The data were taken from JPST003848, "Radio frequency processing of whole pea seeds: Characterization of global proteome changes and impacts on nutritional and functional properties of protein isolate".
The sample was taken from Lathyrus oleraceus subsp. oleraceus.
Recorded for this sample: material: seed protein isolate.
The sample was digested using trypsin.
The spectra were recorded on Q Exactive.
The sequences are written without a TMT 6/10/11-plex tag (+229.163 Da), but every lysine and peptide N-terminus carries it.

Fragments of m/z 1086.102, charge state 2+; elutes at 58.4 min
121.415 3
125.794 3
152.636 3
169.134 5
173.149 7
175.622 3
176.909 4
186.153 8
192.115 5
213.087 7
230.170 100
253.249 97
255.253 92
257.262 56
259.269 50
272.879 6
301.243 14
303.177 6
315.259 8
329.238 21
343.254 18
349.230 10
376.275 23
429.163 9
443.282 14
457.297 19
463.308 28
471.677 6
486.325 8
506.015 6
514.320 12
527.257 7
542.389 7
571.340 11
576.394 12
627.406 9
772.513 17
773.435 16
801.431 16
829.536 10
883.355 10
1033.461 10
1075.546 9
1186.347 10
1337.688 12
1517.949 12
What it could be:
#1 VNAGTEPDTDLGPVISK - 99%
Elemental formula: C89[13C]8H161N21[15N]2O32; Precursor neutral mass: 2170.189 Da
Fragment assignments: y1 at 376.28, y2 at 463.31, y3 at 576.39, y5 at 772.51, y6 at 829.54, b1 at 329.24, b2 at 443.28, b3 at 514.32, b4 at 571.34, b6 at 801.43, a1 at 301.24, a3 at 486.33, a6 at 773.44, int PDTD at 429.16, cleaved tag at 230.17